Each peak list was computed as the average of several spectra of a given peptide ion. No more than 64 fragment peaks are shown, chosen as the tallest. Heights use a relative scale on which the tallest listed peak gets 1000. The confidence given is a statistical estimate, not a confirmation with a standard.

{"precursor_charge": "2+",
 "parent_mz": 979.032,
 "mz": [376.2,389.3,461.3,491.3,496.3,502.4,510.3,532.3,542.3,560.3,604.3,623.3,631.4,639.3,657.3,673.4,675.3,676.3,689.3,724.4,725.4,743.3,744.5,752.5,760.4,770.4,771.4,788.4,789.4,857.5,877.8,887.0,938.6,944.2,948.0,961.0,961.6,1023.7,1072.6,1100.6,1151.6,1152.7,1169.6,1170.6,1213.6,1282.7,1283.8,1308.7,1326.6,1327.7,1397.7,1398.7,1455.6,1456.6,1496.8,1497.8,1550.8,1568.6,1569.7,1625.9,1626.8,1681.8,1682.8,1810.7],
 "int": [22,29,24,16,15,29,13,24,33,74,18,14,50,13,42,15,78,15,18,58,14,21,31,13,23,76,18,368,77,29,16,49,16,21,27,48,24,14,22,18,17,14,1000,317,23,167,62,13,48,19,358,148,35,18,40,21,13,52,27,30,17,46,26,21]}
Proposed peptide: ALM[+15.9949]EVDLPSQLIELLEK (0.99)
Mods: oxidation on M3 | Elemental formula: C87H149N19O29S | Monoisotopic mass: 1956.0489 Da | Explained intensity: 88% | Bond coverage: 14 of 16 | Protein: Probable clathrin heavy chain (chc1, Q10161) | Protein's organism: Schizosaccharomyces pombe | Stretches of unproven order: A1-L2, S9-Q10
Annotation: 389.3 y3, 461.3 b4, 502.4 y4, 532.3 a5, 542.3 b5-H2O, 560.3 b5, 631.4 y5, 657.3 b6-H2O, 675.3 b6, 676.3 b6 M+1, 744.5 y6, 760.4 a7, 770.4 b7-H2O, 771.4 b7-H2O M+1, 788.4 b7, 789.4 b7 M+1, 857.5 y7, 887.0 y15²⁺, 1072.6 y9, 1169.6 y10, 1170.6 y10 M+1, 1213.6 b11, 1282.7 y11, 1283.8 y11 M+1, 1326.6 b12, 1327.7 b12 M+1, 1397.7 y12, 1398.7 y12 M+1, 1455.6 b13, 1456.6 b13 M+1, 1496.8 y13, 1497.8 y13 M+1, 1550.8 b14-H2O, 1568.6 b14, 1569.7 b14 M+1, 1625.9 y14, 1626.8 y14 M+1, 1681.8 b15, 1682.8 b15 M+1, 1810.7 b16

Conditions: The sample was obtained from Schizosaccharomyces pombe. The spectra were recorded with CID fragmentation. Fragments were measured at unit resolution, so match them within 0.5 m/z.